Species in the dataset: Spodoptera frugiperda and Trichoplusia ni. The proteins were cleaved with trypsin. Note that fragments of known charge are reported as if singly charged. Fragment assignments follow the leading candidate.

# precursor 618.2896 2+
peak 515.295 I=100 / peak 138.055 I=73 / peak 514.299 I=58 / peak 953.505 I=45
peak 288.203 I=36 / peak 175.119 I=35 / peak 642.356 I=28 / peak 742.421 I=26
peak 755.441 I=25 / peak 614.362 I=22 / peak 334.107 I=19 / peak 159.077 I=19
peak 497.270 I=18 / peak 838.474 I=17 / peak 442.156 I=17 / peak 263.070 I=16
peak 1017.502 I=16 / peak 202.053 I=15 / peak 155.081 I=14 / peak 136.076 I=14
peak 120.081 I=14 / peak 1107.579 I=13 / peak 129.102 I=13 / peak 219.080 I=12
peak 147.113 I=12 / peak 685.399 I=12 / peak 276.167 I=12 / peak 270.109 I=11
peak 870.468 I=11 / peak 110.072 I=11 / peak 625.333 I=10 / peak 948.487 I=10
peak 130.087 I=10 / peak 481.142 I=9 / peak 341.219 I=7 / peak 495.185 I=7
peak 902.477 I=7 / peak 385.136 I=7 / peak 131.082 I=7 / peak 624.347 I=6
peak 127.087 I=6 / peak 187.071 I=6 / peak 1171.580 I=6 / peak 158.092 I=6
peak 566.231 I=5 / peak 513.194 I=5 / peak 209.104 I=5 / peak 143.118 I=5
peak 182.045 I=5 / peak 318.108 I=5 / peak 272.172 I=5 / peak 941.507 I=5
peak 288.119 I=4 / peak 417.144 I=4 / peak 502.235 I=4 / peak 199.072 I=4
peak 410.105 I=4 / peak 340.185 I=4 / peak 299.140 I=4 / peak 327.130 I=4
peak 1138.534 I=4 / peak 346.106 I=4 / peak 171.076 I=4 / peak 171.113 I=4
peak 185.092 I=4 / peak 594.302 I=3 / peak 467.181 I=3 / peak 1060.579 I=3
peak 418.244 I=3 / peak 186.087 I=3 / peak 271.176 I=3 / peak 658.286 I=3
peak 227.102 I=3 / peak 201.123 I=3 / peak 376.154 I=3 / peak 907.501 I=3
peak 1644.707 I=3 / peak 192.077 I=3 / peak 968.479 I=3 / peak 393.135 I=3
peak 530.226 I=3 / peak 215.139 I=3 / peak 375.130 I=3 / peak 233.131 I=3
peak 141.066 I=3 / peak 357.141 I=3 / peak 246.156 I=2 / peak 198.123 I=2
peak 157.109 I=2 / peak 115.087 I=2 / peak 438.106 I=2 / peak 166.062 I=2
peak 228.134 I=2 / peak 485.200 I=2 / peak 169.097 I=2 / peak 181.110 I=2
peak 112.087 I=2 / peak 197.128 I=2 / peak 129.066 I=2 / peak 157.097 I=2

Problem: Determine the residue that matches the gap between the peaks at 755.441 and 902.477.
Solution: The difference is 147.036, which corresponds to methionine (M) with oxidation, residue mass 147.035.

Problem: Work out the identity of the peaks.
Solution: 175.12 y_1, 288.20 y_2, 514.30 y_4, 642.36 y_5, 755.44 y_6, 902.48 y_7, 1017.50 y_8, 219.08 b_2, 334.11 b_3, 481.14 b_4, 157.11 y_1-H2O, 158.09 y_1-NH3, 271.18 y_2-NH3, 497.27 y_4-NH3, 624.35 y_5-H2O, 625.33 y_5-NH3, 838.47 y_7-CH4SO, 953.51 y_8-CH4SO, 155.08 b_2-CH4SO, 270.11 b_3-CH4SO, 417.14 b_4-CH4SO, 530.23 b_5-CH4SO, 658.29 b_6-CH4SO, 340.19 PEL internal, 376.15 DM(+15.99)I internal, 410.11 M(+15.99)DM(+15.99) internal, 112.09 immonium R-NH3

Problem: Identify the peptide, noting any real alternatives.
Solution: AM(+15.99)DM(+15.99)IQPELR 0.99

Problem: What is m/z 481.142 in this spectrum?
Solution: mz=481.142; ion=b_4; description=the first 4 residues (AMDM), charge 1+

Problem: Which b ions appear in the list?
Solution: b2, b3 and b4.